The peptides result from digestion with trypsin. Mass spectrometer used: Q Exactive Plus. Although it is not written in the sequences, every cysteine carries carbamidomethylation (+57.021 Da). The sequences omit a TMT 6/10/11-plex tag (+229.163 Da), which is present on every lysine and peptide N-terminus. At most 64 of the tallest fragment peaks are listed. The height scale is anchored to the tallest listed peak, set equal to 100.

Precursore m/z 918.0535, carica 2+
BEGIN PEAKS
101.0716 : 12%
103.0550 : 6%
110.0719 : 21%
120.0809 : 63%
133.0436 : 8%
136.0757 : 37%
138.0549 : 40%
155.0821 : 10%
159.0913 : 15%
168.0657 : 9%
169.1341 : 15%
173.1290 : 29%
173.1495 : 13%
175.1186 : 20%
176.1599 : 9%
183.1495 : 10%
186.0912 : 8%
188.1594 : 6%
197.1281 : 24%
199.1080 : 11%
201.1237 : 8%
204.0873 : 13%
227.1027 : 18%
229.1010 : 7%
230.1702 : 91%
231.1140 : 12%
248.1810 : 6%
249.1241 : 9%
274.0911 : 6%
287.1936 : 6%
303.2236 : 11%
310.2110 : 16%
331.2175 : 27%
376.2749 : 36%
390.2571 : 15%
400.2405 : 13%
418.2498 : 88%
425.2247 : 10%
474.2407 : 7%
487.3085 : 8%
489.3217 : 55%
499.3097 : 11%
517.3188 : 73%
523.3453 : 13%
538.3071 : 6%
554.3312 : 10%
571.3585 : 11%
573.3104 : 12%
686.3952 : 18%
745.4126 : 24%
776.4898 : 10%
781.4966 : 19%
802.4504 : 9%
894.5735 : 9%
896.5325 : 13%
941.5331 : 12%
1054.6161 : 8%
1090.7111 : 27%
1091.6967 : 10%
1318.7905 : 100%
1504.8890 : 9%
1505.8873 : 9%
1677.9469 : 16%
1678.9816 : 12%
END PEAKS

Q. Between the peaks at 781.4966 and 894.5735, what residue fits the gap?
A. Observed 113.0769, residue mass 113.0841, matched to leucine or isoleucine (L/I).

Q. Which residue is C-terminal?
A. It is arginine (R).

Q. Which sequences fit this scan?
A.
  TSVPMPVLPLPVLSR (high, 99%)

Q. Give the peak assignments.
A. 175.12 -> y1; 571.36 -> y5; 781.50 -> y7; 894.57 -> y8; 1318.79 -> y12; 1504.89 -> y14; 331.22 -> b1; 418.25 -> b2; 517.32 -> b3; 745.41 -> b5; 941.53 -> b7; 1054.62 -> b8; 554.33 -> y5-NH3; 400.24 -> b2-H2O; 499.31 -> b3-H2O; 303.22 -> a1; 390.26 -> a2; 489.32 -> a3; 169.13 -> int. VP-CO; 173.13 -> int. LS-CO; 197.13 -> int. VP; 201.12 -> int. LS; 229.10 -> int. PM; 310.21 -> int. PVL; 425.22 -> int. VPMP; 538.31 -> int. PMPVL; 230.17 -> tag ion; 1505.89 -> y14 M+1

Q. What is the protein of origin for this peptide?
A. Histidine-rich glycoprotein (FETUB, A0A8C0NY37), residues 19 to 33.